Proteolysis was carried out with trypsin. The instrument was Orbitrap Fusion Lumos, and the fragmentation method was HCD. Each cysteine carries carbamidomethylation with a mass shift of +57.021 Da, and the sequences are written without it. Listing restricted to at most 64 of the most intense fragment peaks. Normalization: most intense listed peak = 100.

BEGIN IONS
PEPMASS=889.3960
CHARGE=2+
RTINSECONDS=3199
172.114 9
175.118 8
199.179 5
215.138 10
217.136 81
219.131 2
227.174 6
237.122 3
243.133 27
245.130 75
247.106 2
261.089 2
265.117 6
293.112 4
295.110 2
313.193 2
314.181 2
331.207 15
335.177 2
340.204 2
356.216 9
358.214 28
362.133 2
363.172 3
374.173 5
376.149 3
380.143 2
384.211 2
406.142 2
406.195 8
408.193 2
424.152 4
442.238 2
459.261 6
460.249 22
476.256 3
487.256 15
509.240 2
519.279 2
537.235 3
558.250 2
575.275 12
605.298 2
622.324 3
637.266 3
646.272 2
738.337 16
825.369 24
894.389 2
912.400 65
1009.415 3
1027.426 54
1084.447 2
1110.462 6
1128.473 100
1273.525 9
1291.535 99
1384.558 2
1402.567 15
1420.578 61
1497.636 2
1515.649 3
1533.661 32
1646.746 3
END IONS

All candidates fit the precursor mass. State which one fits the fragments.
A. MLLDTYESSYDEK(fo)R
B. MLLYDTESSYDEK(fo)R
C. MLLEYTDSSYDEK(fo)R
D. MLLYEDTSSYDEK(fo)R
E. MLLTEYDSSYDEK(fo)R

Select C (MLLEYTDSSYDEK(fo)R).

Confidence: 0.90
Labelled peaks: 175.118 [y_1]; 199.179 [int(LL-CO)]; 215.138 [int(LE-CO)]; 217.136 [a_2]; 227.174 [int(LL)]; 237.122 [int(YT-CO)]; 243.133 [int(LE)]; 245.130 [b_2]; 247.106 [int(YT-H2O)]; 265.117 [int(YT)]; 293.112 [int(EY)]; 314.181 [y_2-NH3]; 331.207 [y_2]; 340.204 [b_3-H2O]; 356.216 [int(LLE)]; 358.214 [b_3]; 362.133 [int(YTD-H2O)]; 380.143 [int(YTD)]; 406.195 [int(LEY)]; 442.238 [y_3-H2O]; 459.261 [a_4]; 460.249 [y_3]; 487.256 [b_4]; 519.279 [int(LLEY)]; 558.250 [y_4-NH3]; 575.275 [y_4]; 637.266 [y_10-H2O++]; 646.272 [y_10++]; 738.337 [y_5]; 825.369 [y_6]; 894.389 [y_7-H2O]; 912.400 [y_7]; 1009.415 [y_8-H2O]; 1027.426 [y_8]; 1110.462 [y_9-H2O]; 1128.473 [y_9]; 1273.525 [y_10-H2O]; 1291.535 [y_10]; 1402.567 [y_11-H2O]; 1420.578 [y_11]; 1515.649 [y_12-H2O]; 1533.661 [y_12]; 1646.746 [y_13]